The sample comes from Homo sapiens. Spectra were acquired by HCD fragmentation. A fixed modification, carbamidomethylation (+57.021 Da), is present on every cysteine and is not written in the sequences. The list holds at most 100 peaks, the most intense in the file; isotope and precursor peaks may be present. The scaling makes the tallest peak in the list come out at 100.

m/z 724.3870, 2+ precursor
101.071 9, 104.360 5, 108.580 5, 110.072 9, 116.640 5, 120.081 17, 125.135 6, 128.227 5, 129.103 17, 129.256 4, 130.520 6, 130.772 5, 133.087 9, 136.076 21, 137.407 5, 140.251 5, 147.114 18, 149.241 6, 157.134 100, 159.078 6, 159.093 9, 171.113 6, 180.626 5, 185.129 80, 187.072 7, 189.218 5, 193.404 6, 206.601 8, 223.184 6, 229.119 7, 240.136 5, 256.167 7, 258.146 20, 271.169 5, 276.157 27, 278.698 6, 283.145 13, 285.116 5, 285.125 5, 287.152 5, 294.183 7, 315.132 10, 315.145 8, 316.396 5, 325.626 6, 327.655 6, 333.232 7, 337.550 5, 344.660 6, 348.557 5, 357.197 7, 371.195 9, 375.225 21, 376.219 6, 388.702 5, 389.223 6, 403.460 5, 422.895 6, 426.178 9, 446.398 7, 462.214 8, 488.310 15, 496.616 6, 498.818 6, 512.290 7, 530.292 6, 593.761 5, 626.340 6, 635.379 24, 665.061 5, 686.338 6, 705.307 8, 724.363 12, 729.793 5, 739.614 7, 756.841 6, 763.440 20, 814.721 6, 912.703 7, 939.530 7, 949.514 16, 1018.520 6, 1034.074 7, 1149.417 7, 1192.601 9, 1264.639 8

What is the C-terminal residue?
Lysine, K.

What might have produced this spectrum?
ALADQWQFLVQ[Deamidated]K, near certain

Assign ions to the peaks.
- 157.134: a2
- 185.129: b2
- 276.157: y2
- 635.379: y5
- 375.225: y3
- 763.440: y6
- 258.146: y2-H2O
- 147.114: y1
- 129.103: y1-H2O
- 120.081: imm F
- 949.514: y7
- 488.310: y4
- 315.132: internal ADQ
- 159.093: imm W
- 101.071: imm Q
- 1192.601: y9
- 371.195: b4
- 315.145: internal QW
- 462.214: internal WQF
- 256.167: b3
- 187.072: internal AD
- 229.119: internal VQ[Deamidated]
- 389.223: internal QFL
- 159.078: internal AD-CO
- 287.152: internal QW-CO